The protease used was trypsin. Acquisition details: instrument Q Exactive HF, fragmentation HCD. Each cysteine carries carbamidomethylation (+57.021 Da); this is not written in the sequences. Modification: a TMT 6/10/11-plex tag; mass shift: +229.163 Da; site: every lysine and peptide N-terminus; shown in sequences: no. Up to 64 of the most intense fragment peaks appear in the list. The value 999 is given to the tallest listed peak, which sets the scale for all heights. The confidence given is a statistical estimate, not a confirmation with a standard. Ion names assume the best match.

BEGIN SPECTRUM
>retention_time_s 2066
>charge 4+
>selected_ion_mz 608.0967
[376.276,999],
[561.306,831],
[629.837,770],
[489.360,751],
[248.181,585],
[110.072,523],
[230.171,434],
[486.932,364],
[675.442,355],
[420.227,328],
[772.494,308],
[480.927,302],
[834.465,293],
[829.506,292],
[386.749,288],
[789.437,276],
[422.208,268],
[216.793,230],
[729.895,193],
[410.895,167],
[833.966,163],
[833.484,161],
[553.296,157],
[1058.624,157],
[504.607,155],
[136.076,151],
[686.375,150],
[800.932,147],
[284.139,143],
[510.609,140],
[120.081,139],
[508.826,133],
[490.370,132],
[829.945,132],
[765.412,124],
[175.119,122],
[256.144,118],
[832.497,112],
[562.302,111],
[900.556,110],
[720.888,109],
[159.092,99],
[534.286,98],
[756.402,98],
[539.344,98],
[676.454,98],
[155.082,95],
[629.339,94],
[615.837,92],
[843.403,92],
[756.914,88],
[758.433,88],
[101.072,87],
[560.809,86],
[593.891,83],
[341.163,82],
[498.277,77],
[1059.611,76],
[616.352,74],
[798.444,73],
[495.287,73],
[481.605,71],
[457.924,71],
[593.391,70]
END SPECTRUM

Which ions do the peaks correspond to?
110.072 H immonium, 155.082 int(GP), 159.092 W immonium, 230.171 whole tag, 256.144 int(PW-CO), 284.139 int(PW), 341.163 int(GPW), 376.276 y1, 386.749 y4²⁺, 420.227 b7³⁺, 457.924 b8³⁺, 486.932 b9³⁺, 489.360 y2, 510.609 b10³⁺, 534.286 b11³⁺, 553.296 b12³⁺, 561.306 b6²⁺, 629.837 b7²⁺, 675.442 y3, 686.375 b8²⁺, 720.888 b9-H2O²⁺, 729.895 b9²⁺, 756.402 b10-H2O²⁺, 765.412 b10²⁺, 772.494 y4, 800.932 b11²⁺, 829.506 y5, 900.556 y6, 1058.624 y8

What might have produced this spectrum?
  GKCTTDHISAAGPWLK [0.99]

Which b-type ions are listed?
b6, b7, b8, b9, b10, b11 and b12.

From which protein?
Aconitate hydratase, mitochondrial (Aco2, Q9ER34), residues 590 to 605.